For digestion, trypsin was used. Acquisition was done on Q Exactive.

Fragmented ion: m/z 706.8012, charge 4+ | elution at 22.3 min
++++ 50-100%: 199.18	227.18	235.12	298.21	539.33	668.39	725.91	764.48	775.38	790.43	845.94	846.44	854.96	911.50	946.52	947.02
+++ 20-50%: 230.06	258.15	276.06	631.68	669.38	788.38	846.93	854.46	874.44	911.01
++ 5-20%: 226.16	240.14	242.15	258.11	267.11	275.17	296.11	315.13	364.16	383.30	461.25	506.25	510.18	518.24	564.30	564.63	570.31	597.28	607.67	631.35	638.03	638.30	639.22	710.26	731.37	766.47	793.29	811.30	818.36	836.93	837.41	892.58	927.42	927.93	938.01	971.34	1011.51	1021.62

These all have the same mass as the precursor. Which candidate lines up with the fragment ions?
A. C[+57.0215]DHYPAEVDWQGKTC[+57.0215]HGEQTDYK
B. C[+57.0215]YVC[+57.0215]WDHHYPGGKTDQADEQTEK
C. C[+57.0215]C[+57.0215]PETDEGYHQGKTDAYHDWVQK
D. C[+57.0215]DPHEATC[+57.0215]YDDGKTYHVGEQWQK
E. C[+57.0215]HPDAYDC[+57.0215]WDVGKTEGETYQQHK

Final answer: D, C[+57.0215]DPHEATC[+57.0215]YDDGKTYHVGEQWQK.

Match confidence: secure
Labelled peaks: [(275.17, "y2"), (461.25, "y3"), (775.38, "y6"), (874.44, "y7"), (1011.51, "y8"), (506.25, "y8++"), (638.30, "y10++"), (788.38, "y13++"), (927.42, "y15++"), (638.03, "y21++++"), (276.06, "b2"), (510.18, "b4"), (639.22, "b5"), (710.26, "b6"), (811.30, "b7"), (971.34, "b8"), (258.15, "y2-NH3"), (793.29, "b7-H2O")]